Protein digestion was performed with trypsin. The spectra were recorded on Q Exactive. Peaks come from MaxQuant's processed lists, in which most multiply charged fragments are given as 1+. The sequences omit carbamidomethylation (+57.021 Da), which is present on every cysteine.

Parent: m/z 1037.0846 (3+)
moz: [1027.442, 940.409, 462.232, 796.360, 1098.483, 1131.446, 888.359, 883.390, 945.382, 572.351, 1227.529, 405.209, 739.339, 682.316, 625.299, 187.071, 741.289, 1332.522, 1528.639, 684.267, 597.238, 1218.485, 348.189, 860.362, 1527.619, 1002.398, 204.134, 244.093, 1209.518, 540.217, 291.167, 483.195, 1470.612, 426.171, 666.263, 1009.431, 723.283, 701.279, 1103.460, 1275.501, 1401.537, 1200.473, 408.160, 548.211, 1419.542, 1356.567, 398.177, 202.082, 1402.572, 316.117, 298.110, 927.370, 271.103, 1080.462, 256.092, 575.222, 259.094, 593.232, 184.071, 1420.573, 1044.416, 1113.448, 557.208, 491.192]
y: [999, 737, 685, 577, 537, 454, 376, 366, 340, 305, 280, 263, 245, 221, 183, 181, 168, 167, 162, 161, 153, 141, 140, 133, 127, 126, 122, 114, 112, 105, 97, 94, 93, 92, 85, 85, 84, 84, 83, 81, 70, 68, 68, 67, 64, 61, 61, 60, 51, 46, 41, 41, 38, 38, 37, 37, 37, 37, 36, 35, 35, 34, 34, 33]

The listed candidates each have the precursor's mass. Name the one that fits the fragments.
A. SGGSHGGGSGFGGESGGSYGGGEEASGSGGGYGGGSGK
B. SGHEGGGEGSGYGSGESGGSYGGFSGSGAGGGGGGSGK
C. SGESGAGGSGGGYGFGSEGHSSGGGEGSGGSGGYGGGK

It is A, SGGSHGGGSGFGGESGGSYGGGEEASGSGGGYGGGSGK. Tally of matched b and y ions: 32 for A, 6 for B and 6 for C.

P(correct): 99%
Fragment matches:
b3-H2O: 184.071
int. GE: 187.071
b3: 202.082
y2: 204.134
int. GGE: 244.093
int. EE: 259.094
b4-H2O: 271.103
y3: 291.167
int. GEE: 316.117
y4: 348.189
a5: 398.177
y5: 405.209
b5-H2O: 408.160
b5: 426.171
y6: 462.232
b6: 483.195
b7: 540.217
b8: 597.238
y7: 625.299
b9-H2O: 666.263
y8: 682.316
b9: 684.267
b18-H2O++: 701.279
b10-H2O: 723.283
y9: 739.339
b10: 741.289
y10: 796.360
a11: 860.362
y11: 883.390
b11: 888.359
b12-H2O: 927.370
y12: 940.409
b12: 945.382
b13: 1002.398
y13-H2O: 1009.431
y13: 1027.442
y14-H2O: 1080.462
y14: 1098.483
b14: 1131.446
b15-H2O: 1200.473
y15-H2O: 1209.518
b15: 1218.485
y15: 1227.529
b16: 1275.501
b17: 1332.522
y16: 1356.567
b18-H2O: 1401.537
b18: 1419.542
y18: 1470.612
y19: 1527.619